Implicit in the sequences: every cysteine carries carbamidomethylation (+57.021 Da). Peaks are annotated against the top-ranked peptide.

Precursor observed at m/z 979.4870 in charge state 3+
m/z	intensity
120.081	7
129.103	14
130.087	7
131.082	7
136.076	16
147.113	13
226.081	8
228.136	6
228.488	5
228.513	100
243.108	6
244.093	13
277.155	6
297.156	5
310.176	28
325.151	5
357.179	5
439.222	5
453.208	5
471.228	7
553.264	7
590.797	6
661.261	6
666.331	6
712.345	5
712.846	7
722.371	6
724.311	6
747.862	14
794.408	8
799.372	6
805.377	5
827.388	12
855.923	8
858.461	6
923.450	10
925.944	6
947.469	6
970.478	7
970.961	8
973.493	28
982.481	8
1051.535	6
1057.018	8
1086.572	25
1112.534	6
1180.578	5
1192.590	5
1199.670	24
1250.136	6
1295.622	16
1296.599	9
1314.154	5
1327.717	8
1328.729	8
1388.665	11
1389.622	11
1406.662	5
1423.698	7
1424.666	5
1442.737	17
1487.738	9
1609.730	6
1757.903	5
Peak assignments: y(1) +K = 147.113; y(2) +Y = 310.176; y(3) +E = 439.222; y(4) +N = 553.264; y(6) +QL = 794.408; y(7) +E = 923.450; y(8) +K = 1051.535; y(9) +E = 1180.578; y(9)^2 = 590.797; y(10) +D = 1295.622; y(11) +Q = 1423.698; y(11)^2 = 712.345; y(12)^2 +A = 747.862; y(13) +D = 1609.730; y(13)^2 = 805.377; y(15)^2 +LQ = 925.944; y(16)^2 +L = 982.481; b(8) = 858.461; b(9) +D = 973.493; b(10) +L = 1086.572; b(11) +L = 1199.670; b(12) +Q = 1327.717; b(13) +D = 1442.737; b(21)^2 = 1192.590; b(23)^2 +NE = 1314.154; y(1)-H2O = 129.103; y(1)-NH3 = 130.087; y(11)-NH3 = 1406.662; a(2) = 131.082; internal LN = 228.136; internal QD = 244.093; internal LQD = 357.179; imm Y = 136.076; y(11)^2 13C = 712.846; b(12) 13C = 1328.729
Peptide call: SATVTRLEDLLQDAQDEKEQLNEYK
Est. probability: 0.99
PTMs: none; Formula: C124H202N34O48; Matched intensity: 55%; Bonds covered: 16 of 24; Organism: Homo sapiens; Observed mass: 2935.439 Da; Residues the ladder does not order: S1-E8, Q20-L21

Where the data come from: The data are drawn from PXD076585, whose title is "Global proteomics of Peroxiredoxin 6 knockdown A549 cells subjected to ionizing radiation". Species of origin: Homo sapiens. Peptides were produced with trypsin as the protease. Measured on Orbitrap Exploris 480 (HCD).